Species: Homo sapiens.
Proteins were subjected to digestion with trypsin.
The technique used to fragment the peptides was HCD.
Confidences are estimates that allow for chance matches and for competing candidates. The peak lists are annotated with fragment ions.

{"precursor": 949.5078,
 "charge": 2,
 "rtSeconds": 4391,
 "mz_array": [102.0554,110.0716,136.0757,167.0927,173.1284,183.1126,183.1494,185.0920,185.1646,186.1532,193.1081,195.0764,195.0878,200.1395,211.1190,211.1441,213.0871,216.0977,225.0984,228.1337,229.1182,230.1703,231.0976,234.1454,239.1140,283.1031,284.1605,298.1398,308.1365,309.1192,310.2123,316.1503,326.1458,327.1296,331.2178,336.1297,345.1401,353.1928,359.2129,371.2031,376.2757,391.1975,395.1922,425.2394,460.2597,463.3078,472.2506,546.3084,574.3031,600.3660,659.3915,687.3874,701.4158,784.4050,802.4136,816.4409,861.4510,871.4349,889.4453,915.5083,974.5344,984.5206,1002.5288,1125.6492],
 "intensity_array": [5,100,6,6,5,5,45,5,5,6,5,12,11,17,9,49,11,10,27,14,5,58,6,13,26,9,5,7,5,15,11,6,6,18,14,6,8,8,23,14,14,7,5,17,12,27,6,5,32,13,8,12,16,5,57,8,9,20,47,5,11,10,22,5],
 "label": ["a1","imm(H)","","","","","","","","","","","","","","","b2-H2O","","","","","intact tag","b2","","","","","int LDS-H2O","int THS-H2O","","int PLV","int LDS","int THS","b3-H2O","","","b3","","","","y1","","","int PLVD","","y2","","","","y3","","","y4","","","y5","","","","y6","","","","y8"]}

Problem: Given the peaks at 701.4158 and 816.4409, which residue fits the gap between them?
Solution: A difference of 115.0251 is observed; it matches aspartate (D), residue mass 115.0269.

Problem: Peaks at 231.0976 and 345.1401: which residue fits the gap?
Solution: gap=114.0425; residue=asparagine (N); residue mass=114.0429

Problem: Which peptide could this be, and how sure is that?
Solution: ETNLDSLPLVDTHSK[TMT6plex]
Estimated probability: 0.99
Alternative assignments: none in contention

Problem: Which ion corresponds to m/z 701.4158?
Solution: The peak at m/z 701.4158 belongs to y4, i.e. the last 4 residues (THSK), charge 1+.